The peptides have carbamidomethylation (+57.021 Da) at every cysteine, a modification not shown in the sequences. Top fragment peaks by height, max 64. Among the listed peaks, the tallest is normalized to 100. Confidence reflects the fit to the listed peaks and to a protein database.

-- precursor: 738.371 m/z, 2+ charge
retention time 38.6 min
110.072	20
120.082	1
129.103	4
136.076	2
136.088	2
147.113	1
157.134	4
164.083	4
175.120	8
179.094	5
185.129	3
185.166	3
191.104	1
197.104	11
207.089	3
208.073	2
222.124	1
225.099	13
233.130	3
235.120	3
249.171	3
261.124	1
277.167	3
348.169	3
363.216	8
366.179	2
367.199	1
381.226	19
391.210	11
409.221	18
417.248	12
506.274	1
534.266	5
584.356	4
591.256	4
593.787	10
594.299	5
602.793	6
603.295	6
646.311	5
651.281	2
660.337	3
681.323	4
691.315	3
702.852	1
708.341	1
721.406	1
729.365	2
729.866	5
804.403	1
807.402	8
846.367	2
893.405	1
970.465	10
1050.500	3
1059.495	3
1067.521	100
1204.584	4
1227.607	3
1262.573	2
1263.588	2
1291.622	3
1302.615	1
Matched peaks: imm(H) at 110.072, imm(F) at 120.082, imm(Y) at 136.076, a2 at 157.134, y1 at 175.120, b2 at 185.129, SH-CO internal at 197.104, SH-H2O internal at 207.089, SH internal at 225.099, PY-CO internal at 233.130, HP internal at 235.120, PY internal at 261.124, a4 at 381.226, b4-H2O at 391.210, b4 at 409.221, y3 at 417.248, b5 at 506.274, y8^2+ at 534.266, y9-H2O^2+ at 593.787, y9^2+ at 602.793, y9^2+ isotope at 603.295, y10^2+ at 646.311, PYFQD internal at 651.281, y5 at 660.337, y11^2+ at 702.852, precursor-H2O^2+ at 729.365, precursor-NH3^2+ at 729.866, y6 at 807.402, y7 at 970.465, y8-NH3 at 1050.500, b9 at 1059.495, y8 at 1067.521, y9 at 1204.584, y10 at 1291.622
Leading candidate: ALSHPYFQDLER
P(correct): 99%
Runners-up: nothing close
Mods: none; Explained intensity: 80%; Bonds covered: 9 of 11; Organism: Homo sapiens

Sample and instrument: The origin of the sample is Homo sapiens. Precursor fragmentation: HCD.